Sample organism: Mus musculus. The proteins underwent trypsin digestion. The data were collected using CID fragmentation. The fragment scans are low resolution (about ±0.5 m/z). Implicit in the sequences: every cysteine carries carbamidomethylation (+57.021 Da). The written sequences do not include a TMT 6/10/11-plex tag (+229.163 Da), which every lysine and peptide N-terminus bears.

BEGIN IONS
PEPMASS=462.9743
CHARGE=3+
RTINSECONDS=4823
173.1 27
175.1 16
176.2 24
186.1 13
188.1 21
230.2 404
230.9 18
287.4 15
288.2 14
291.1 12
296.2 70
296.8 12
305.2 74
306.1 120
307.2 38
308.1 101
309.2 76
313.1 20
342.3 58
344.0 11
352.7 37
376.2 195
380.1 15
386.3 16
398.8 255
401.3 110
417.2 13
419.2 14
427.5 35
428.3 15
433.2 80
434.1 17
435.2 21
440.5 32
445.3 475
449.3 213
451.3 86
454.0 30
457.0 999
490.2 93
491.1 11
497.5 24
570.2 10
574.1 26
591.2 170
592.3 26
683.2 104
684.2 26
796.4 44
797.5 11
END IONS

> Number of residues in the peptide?
The peptide has 8 residues.

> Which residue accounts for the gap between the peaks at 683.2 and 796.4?
The gap amounts to 113.2; the matching residue is leucine or isoleucine (L/I) at residue mass 113.1.

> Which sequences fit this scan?
ILNILTNK
Confidence in the match: high
Other contenders: none

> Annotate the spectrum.
457.0 precursor-H2O³⁺, 398.8 b5²⁺, 449.3 b6²⁺, 376.2 y1, 591.2 y3, 683.2 b4, 490.2 y2, 296.2 y3²⁺, 342.3 b4²⁺, 796.4 b5, 352.7 y4²⁺, 684.2 b4 13C, 592.3 y3 13C, 797.5 b5 13C, 491.1 y2 13C

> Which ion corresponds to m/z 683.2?
At m/z 683.2: b4, corresponding to the first 4 residues (ILNI), charge 1+.

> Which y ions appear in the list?
y1, y2, y3 and y4.

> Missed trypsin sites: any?
No missed cleavages.